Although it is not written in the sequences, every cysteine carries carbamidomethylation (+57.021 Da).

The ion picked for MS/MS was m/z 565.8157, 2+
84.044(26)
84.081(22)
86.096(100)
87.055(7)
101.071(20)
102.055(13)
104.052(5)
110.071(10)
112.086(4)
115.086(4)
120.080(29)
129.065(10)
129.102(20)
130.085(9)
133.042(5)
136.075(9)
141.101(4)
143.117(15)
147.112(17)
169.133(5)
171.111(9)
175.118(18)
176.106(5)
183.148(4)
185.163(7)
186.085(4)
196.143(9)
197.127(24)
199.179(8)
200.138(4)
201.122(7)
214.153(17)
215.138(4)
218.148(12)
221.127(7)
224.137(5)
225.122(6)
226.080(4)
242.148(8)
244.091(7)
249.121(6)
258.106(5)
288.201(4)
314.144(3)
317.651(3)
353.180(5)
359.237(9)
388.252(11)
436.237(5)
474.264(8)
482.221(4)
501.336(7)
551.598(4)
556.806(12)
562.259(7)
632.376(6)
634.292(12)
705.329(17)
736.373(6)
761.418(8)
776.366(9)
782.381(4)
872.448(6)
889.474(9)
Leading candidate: QIQEMLGLAK (near certain)
Mods: none
Calculated monoisotopic mass: 1129.6165 Da
Intensity explained: 59%
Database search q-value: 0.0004
Species: Sparus aurata
Precursor neutral mass: 1129.617 Da
Order taken from the database: Q1-I2, G7-L8
Peak identities:
- 84.044: imm(E-H2O)
- 84.081: imm(K-NH3)
- 86.096: imm(L/I)
- 101.071: a1
- 102.055: imm(E)
- 104.052: imm(M)
- 129.102: y1-H2O
- 130.085: y1-NH3
- 143.117: int. LG-CO
- 147.112: y1
- 171.111: int. LG
- 200.138: y2-H2O
- 201.122: y2-NH3
- 214.153: a2
- 218.148: y2
- 224.137: b2-H2O
- 225.122: b2-NH3
- 242.148: b2
- 258.106: int. QE
- 353.180: b3-NH3
- 388.252: y4
- 436.237: y8-H2O 2+
- 482.221: b4-NH3
- 501.336: y5
- 556.806: p-H2O 2+
- 632.376: y6
- 761.418: y7
- 782.381: b7-H2O
- 872.448: y8-NH3
- 889.474: y8

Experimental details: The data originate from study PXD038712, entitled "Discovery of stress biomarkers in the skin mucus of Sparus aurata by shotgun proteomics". This sample is of Sparus aurata origin. Digestion of the proteins employed trypsin. What were the spectra measured on? Q Exactive.